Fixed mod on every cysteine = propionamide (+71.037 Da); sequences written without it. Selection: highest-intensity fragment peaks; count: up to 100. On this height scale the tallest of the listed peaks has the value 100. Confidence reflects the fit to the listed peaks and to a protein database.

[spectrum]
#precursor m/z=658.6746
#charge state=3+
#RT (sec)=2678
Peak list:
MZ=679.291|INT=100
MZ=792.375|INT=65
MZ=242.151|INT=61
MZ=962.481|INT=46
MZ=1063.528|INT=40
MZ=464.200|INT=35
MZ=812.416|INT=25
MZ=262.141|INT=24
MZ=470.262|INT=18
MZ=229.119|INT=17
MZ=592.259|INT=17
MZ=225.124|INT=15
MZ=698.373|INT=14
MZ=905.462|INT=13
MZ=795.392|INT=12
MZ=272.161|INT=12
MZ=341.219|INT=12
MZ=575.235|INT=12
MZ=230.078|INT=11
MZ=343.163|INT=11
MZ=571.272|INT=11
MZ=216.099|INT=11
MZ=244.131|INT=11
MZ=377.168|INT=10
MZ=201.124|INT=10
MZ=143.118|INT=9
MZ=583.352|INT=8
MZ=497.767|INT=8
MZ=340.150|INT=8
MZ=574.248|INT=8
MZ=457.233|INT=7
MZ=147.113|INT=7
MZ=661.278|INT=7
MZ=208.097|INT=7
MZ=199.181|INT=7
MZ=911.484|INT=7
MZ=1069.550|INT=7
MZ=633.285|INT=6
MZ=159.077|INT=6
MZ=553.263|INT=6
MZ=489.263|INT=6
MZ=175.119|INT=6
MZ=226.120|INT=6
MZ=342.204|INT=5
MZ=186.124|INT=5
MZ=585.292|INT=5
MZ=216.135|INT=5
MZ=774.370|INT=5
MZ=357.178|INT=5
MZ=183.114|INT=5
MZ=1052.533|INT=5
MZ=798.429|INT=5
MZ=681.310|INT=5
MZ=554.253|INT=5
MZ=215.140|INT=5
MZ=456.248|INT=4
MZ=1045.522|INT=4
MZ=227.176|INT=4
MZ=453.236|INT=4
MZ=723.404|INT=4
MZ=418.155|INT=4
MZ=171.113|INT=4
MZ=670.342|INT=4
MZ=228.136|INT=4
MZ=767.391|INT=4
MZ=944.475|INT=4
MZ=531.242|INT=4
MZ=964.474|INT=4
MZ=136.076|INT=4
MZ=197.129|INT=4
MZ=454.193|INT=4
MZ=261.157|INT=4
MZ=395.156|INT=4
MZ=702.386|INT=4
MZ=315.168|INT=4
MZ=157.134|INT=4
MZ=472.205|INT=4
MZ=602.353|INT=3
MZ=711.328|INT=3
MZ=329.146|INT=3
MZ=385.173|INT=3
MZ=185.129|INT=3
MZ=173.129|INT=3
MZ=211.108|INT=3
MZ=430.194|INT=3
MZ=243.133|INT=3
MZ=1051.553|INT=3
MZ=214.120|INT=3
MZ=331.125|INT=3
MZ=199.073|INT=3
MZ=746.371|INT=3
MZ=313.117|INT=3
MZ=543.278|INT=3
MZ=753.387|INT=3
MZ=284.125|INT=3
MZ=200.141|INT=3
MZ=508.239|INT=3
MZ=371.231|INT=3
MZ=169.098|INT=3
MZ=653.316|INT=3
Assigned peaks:
mz,ion
147.113,y1+ +K
262.141,y2+ +S(fo)
377.168,y3+ +D
464.200,y4+ +S
592.259,y5+ +Q
679.291,y6+ +S
340.150,y6++
792.375,y7+ +L
905.462,y8+ +L
453.236,y8++
962.481,y9+ +G
1063.528,y10+ +T
242.151,b2+ +LQ
341.219,b3+ +V
470.262,b4+ +E
583.352,b5+ +L
698.373,b6+ +D
812.416,b7+ +N
911.484,b8+ +V
1069.550,b10+ +TG
244.131,y2-H2O+
574.248,y5-H2O+
575.235,y5-NH3+
661.278,y6-H2O+
774.370,y7-H2O+
944.475,y9-H2O+
1045.522,y10-H2O+
225.124,b2-NH3+
795.392,b7-NH3+
1051.553,b10-H2O+
1052.533,b10-NH3+
143.118,int(GL-CO)
159.077,int(TG)
171.113,int(GL)
173.129,int(VT-CO)
183.114,int(VT-H2O)
186.124,int(NV-CO)
199.181,int(LL-CO)
200.141,int(QV-CO)
201.124,int(VT)
211.108,int(VE-H2O)
214.120,int(NV)
215.140,int(EL-CO)
216.099,int(SQ)
227.176,int(LL)
228.136,int(QV)
229.119,int(VE)
230.078,int(DN)
243.133,int(EL)
272.161,int(TGL)
313.117,int(QSD-H2O)
315.168,int(NVT)
329.146,int(DNV)
331.125,int(QSD)
342.204,int(VEL)
343.163,int(LDN)
357.178,int(QVE)
371.231,int(VTGL)
418.155,int(SQSD)
430.194,int(DNVT)
457.233,int(VELD)
472.205,int(ELDN)
Likeliest peptide: LQVELDNVTGLLSQSDS(fo)K [90%]
Modifications: formylation on S17; Elemental formula: C83H140N22O33; Calculated monoisotopic mass: 1972.9953 Da; Intensity explained: 83%; Cleavages seen: 16 of 17; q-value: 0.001; Species: Homo sapiens

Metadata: Derived from Homo sapiens. Experimental condition: material: primary hepatic stellate cells; treatment: recombinant His-tagged TSG-6; time: 2 h; extract: anti-His tag co-immunoprecipitation. Proteolysis was carried out with trypsin. Instrument and fragmentation method: Orbitrap Fusion, HCD.